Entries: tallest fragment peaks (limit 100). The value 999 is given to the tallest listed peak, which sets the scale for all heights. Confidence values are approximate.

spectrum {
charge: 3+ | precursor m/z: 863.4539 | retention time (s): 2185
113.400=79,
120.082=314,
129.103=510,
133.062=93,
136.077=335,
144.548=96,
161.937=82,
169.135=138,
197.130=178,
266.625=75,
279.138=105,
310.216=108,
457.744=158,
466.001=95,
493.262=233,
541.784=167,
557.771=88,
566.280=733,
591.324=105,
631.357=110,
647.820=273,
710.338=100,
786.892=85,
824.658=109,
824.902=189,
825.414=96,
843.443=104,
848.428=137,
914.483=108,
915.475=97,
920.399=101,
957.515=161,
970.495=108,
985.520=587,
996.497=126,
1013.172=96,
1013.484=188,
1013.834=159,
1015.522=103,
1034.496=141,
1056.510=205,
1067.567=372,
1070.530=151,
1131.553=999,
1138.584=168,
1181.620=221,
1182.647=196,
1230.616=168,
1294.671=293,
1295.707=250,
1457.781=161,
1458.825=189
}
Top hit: VRDLFPDAAPVIYPGENGLEM[+15.9949]IR
Confidence: 0.90
Lower-ranked matches: none in contention
Monoisotopic mass: 2587.3105 Da; Precursor error: +11.4 ppm; Matched intensity: 61%; Backbone bonds with an ion: 10 of 22; From protein: LarA-like N-terminal domain-containing protein (SAMN02745219_01411, A0A1M6F9H2); Precursor neutral mass: 2587.340 Da; Specificity: one end was not made by the enzyme
Peak annotations:
  120.082 Imm-F
  136.077 Imm-Y
  169.135 internal PV-CO
  197.130 internal PV
  310.216 internal PVI
  457.744 b8(2+)
  493.262 b9(2+)
  541.784 b10(2+)
  557.771 y10-NH3(2+)
  566.280 y10(2+)
  591.324 b11(2+)
  631.357 b5
  647.820 y11(2+)
  825.414 b7-H2O
  843.443 b7
  848.428 y7
  914.483 b8
  957.515 a9
  970.495 y18-H2O(2+)
  985.520 b9
  1034.496 y9
  1131.553 y10
  1181.620 b11
  1230.616 y11-CH4SO
  1294.671 precursor(2+)
  1457.781 b13

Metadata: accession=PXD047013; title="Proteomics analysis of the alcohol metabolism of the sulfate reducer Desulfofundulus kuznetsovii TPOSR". Source organism: Desulfofundulus sp. TPOSR. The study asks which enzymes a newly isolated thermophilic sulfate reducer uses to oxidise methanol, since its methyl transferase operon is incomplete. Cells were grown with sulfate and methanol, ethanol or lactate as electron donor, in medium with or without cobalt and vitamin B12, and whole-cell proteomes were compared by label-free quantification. Conditions of this sample: strain: TPOSR (DSM 110707); genome: GCF_011393055.1; material: cells; treatment: methanol (20 mM) as electron donor; time: mid-exponential phase. The protein sample was treated with trypsin for digestion. Acquisition details: instrument Orbitrap Exploris 480, fragmentation HCD.